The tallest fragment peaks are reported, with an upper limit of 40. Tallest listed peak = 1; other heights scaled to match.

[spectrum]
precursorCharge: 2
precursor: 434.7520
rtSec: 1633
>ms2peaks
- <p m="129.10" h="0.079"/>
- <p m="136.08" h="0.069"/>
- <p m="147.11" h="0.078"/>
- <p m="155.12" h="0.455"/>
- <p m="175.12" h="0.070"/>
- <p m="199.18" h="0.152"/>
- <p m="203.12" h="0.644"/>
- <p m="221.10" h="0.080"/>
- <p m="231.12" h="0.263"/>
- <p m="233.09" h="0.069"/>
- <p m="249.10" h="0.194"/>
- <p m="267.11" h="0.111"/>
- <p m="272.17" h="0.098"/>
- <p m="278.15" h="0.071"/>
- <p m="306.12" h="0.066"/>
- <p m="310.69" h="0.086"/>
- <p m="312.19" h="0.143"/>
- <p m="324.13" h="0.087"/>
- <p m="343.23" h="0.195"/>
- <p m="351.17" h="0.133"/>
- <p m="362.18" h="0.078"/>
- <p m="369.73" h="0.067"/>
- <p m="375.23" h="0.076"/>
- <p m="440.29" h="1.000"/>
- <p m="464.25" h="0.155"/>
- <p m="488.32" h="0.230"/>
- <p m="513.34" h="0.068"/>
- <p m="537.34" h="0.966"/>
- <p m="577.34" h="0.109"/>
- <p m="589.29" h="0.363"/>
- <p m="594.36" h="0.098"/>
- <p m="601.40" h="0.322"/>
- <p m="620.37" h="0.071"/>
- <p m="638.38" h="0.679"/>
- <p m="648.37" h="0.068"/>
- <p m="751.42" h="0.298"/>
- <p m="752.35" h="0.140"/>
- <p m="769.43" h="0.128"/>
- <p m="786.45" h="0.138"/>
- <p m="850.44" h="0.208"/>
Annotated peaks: 129.10 = y1-H2O+; 147.11 = y1+; 203.12 = a2+; 231.12 = b2+; 233.09 = int(MT); 310.69 = y6-H2O++; 343.23 = y3+; 440.29 = y4+; 537.34 = y5+; 620.37 = y6-H2O+; 638.38 = y6+; 751.42 = y7-H2O+; 769.43 = y7+
Peptide candidates:
#1 VMTPPPVK - 99%
Formula: C40H69N9O10S; Calculated mass: 867.4888 Da; Error: +0.7 ppm; Bond coverage: 6 of 7; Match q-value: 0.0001; From protein: Methionyl-tRNA formyltransferase (fmt, P64136); Residues: 42-49; Organism: Staphylococcus aureus; Residues whose order the peaks leave open: P6-V7

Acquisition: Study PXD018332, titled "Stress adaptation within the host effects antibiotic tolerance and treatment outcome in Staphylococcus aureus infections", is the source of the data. The sample was obtained from Staphylococcus aureus. Experimental condition: extract: insoluble protein fraction, trypsin digest. Enzymatic digestion was performed using trypsin. Measured on Q Exactive.